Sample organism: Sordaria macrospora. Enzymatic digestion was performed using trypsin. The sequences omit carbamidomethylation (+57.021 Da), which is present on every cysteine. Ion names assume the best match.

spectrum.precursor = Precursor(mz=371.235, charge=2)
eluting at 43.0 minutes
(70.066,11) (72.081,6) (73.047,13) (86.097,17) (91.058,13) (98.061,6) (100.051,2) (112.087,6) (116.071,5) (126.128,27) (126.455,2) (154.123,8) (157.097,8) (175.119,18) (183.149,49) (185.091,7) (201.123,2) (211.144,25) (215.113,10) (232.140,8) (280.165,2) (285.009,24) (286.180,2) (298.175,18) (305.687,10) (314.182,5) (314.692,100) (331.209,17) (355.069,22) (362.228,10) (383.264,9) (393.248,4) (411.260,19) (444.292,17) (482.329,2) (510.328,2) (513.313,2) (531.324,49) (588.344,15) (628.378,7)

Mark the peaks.
175.119 [y1+ +R] | 232.140 [y2+ +G] | 331.209 [y3+ +V] | 444.292 [y4+ +I] | 531.324 [y5+ +S] | 628.378 [y6+ +P] | 314.692 [y6++] | 211.144 [b2+ +LP] | 298.175 [b3+ +S] | 411.260 [b4+ +I] | 510.328 [b5+ +V] | 215.113 [y2-NH3+] | 314.182 [y3-NH3+] | 513.313 [y5-H2O+] | 305.687 [y6-H2O++] | 280.165 [b3-H2O+] | 393.248 [b4-H2O+] | 183.149 [a2+] | 383.264 [a4+] | 362.228 [p-H2O++] | 157.097 [int(VG)] | 185.091 [int(PS)] | 201.123 [int(SI)] | 70.066 [imm. P] | 72.081 [imm. V] | 86.097 [imm. L/I] | 112.087 [imm. R-NH3]

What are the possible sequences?
LPSIVGR [near certain]

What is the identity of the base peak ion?
mz=314.692; ion=y6++; description=the last 6 residues (PSIVGR), charge 2+